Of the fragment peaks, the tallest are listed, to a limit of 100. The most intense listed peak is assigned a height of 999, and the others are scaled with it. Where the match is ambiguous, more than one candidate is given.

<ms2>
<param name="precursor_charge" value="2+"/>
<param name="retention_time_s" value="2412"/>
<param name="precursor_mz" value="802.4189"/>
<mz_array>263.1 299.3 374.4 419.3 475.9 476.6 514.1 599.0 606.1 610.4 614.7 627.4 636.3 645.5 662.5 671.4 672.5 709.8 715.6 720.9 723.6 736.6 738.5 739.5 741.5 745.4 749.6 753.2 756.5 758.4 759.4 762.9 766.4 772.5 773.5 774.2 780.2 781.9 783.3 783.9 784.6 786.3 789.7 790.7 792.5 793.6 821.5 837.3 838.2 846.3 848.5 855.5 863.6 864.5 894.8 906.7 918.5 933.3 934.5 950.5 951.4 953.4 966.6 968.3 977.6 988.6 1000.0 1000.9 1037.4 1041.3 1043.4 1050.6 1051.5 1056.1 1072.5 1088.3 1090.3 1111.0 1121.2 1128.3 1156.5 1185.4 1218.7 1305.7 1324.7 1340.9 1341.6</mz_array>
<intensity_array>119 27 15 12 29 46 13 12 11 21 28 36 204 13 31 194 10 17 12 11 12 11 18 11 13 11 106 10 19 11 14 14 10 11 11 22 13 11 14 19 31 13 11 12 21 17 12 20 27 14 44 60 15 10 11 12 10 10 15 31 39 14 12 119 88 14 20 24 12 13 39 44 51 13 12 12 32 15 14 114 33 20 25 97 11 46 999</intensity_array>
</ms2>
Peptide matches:
1. NAISQLEVIC[+57.0215]GRPF, probability 0.99
Mods: carbamidomethylation on C10
Precursor mass error: +2.8 ppm
Share of listed intensity explained: 65%
From protein: R-phenyllactate dehydratase subunit alpha (fldB, A0A136WE19)
Residues: 178-191
Neutral mass: 1602.823 Da
Termini: one end was not made by the enzyme
Assigned peaks:
263.1	y2
636.3	y5
749.6	y6
848.5	y7
977.6	y8
1218.7	y10
1305.7	y11
299.3	b3
627.4	b6
855.5	b8
968.3	b9
1128.3	b10
1341.6	b12
671.4	b12++
610.4	b6-NH3
950.5	b9-H2O
951.4	b9-NH3

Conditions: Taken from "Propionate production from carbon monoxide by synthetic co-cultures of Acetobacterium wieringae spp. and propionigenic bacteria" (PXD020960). The study's record names Acetobacterium wieringae and Anaerotignum neopropionicum DSM 3847. Sample details: strain: Acetobacterium wieringae strain JM + Anaerotignum neopropionicum DSM 3847; material: cell pellet; treatment: carbon monoxide with 20 mM acetate; medium: basal medium with 1 mM formate, 0.1 g/L yeast extract, 20 mM acetate, CO/N2/CO2 (50:30:20) headspace; time: day 4; extract: SDS lysate, in-gel trypsin digest; fraction: gel slice 1. The digest was prepared with trypsin. Mass spectrometer: LTQ Orbitrap. Fragmentation method: CID. Low-resolution MS/MS; allow 0.5 m/z on fragment masses.